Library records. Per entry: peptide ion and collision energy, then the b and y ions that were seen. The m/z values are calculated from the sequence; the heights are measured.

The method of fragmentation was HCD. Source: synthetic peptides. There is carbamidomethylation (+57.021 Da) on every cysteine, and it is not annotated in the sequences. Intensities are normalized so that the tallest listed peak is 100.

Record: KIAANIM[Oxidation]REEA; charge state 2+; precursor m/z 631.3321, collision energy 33
{"mz": 242.186, "int": 21} "b2+"
{"mz": 313.223, "int": 11} "b3+"
{"mz": 384.261, "int": 7} "b4+"
{"mz": 457.766, "int": 2} "b8++"
{"mz": 498.303, "int": 2} "b5+"
{"mz": 504.241, "int": 11} "y4+"
{"mz": 522.287, "int": 5} "b9++"
{"mz": 586.808, "int": 16} "b10++"
{"mz": 611.388, "int": 4} "b6+"
{"mz": 651.277, "int": 16} "y5+"
{"mz": 764.361, "int": 12} "y6+"
{"mz": 878.404, "int": 23} "y7+"
{"mz": 949.441, "int": 32} "y8+"
{"mz": 1020.478, "int": 100} "y9+"
{"mz": 1133.562, "int": 29} "y10+"

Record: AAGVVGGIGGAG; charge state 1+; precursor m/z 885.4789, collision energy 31
{"mz": 143.081, "int": 2} "b2+"
{"mz": 147.076, "int": 6} "y2+"
{"mz": 200.103, "int": 18} "b3+"
{"mz": 261.119, "int": 37} "y4+"
{"mz": 299.171, "int": 100} "b4+"
{"mz": 374.203, "int": 15} "y5+"
{"mz": 398.240, "int": 36} "b5+"
{"mz": 431.225, "int": 23} "y6+"
{"mz": 488.246, "int": 51} "y7+"
{"mz": 512.283, "int": 72} "b7+"
{"mz": 587.315, "int": 42} "y8+"
{"mz": 625.367, "int": 35} "b8+"
{"mz": 682.388, "int": 9} "b9+"
{"mz": 686.383, "int": 4} "y9+"
{"mz": 739.410, "int": 13} "b10+"
{"mz": 743.405, "int": 5} "y10+"
{"mz": 810.447, "int": 14} "b11+"

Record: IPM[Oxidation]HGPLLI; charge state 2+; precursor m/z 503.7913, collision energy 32
{"mz": 132.102, "int": 37} "y1+"
{"mz": 211.144, "int": 14} "b2+"
{"mz": 245.186, "int": 38} "y2+"
{"mz": 276.634, "int": 3} "b5++"
{"mz": 325.160, "int": 53} "b6++"
{"mz": 381.702, "int": 44} "b7++"
{"mz": 447.249, "int": 23} "y8++"
{"mz": 455.323, "int": 1} "y4+"
{"mz": 495.238, "int": 8} "b4+"
{"mz": 512.344, "int": 2} "y5+"
{"mz": 552.260, "int": 20} "b5+"
{"mz": 649.313, "int": 61} "b6+"
{"mz": 762.397, "int": 100} "b7+"
{"mz": 875.481, "int": 16} "b8+"
{"mz": 893.491, "int": 17} "y8+"

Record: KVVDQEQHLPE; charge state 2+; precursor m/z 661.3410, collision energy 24
{"mz": 228.171, "int": 2} "b2+"
{"mz": 245.113, "int": 100} "y2+"
{"mz": 327.239, "int": 3} "b3+"
{"mz": 358.197, "int": 7} "y3+"
{"mz": 442.266, "int": 6} "b4+"
{"mz": 482.746, "int": 19} "b8++"
{"mz": 495.256, "int": 2} "y4+"
{"mz": 539.288, "int": 27} "b9++"
{"mz": 587.814, "int": 5} "b10++"
{"mz": 623.315, "int": 2} "y5+"
{"mz": 699.367, "int": 2} "b6+"
{"mz": 752.357, "int": 1} "y6+"
{"mz": 827.426, "int": 3} "b7+"
{"mz": 880.416, "int": 3} "y7+"
{"mz": 964.485, "int": 7} "b8+"
{"mz": 995.443, "int": 3} "y8+"
{"mz": 1077.569, "int": 62} "b9+"
{"mz": 1094.511, "int": 6} "y9+"
{"mz": 1193.580, "int": 2} "y10+"

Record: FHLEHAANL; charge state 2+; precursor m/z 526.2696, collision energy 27
{"mz": 132.102, "int": 9} "y1+"
{"mz": 246.145, "int": 29} "y2+"
{"mz": 285.135, "int": 68} "b2+"
{"mz": 317.182, "int": 5} "y3+"
{"mz": 332.664, "int": 10} "b5++"
{"mz": 368.182, "int": 22} "b6++"
{"mz": 398.219, "int": 11} "b3+"
{"mz": 403.701, "int": 39} "b7++"
{"mz": 452.735, "int": 36} "y8++"
{"mz": 460.722, "int": 100} "b8++"
{"mz": 525.278, "int": 8} "y5+"
{"mz": 527.261, "int": 7} "b4+"
{"mz": 654.321, "int": 9} "y6+"
{"mz": 664.320, "int": 15} "b5+"
{"mz": 735.357, "int": 20} "b6+"
{"mz": 767.405, "int": 53} "y7+"
{"mz": 806.394, "int": 39} "b7+"
{"mz": 904.464, "int": 3} "y8+"
{"mz": 920.437, "int": 11} "b8+"

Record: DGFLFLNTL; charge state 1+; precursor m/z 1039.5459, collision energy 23
{"mz": 320.124, "int": 16} "b3+"
{"mz": 347.193, "int": 18} "y3+"
{"mz": 433.208, "int": 45} "b4+"
{"mz": 460.277, "int": 23} "y4+"
{"mz": 580.277, "int": 100} "b5+"
{"mz": 607.345, "int": 36} "y5+"
{"mz": 693.361, "int": 71} "b6+"
{"mz": 807.404, "int": 11} "b7+"
{"mz": 908.451, "int": 17} "b8+"

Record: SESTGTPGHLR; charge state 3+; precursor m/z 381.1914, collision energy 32
{"mz": 175.119, "int": 22} "y1+"
{"mz": 213.135, "int": 6} "y3++"
{"mz": 217.082, "int": 24} "b2+"
{"mz": 241.645, "int": 2} "y4++"
{"mz": 288.203, "int": 9} "y2+"
{"mz": 290.172, "int": 47} "y5++"
{"mz": 340.696, "int": 5} "y6++"
{"mz": 425.262, "int": 9} "y3+"
{"mz": 482.283, "int": 28} "y4+"
{"mz": 579.336, "int": 100} "y5+"
{"mz": 680.384, "int": 5} "y6+"
{"mz": 737.405, "int": 27} "y7+"
{"mz": 838.453, "int": 1} "y8+"

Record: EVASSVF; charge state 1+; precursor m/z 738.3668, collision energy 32
{"mz": 166.086, "int": 40} "y1+"
{"mz": 229.118, "int": 94} "b2+"
{"mz": 265.155, "int": 80} "y2+"
{"mz": 300.155, "int": 44} "b3+"
{"mz": 387.187, "int": 33} "b4+"
{"mz": 474.219, "int": 100} "b5+"

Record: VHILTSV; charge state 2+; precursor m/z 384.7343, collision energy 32
{"mz": 118.086, "int": 57} "y1+"
{"mz": 205.118, "int": 36} "y2+"
{"mz": 237.135, "int": 100} "b2+"
{"mz": 350.219, "int": 90} "b3+"
{"mz": 463.303, "int": 16} "b4+"
{"mz": 564.350, "int": 3} "b5+"
{"mz": 651.382, "int": 3} "b6+"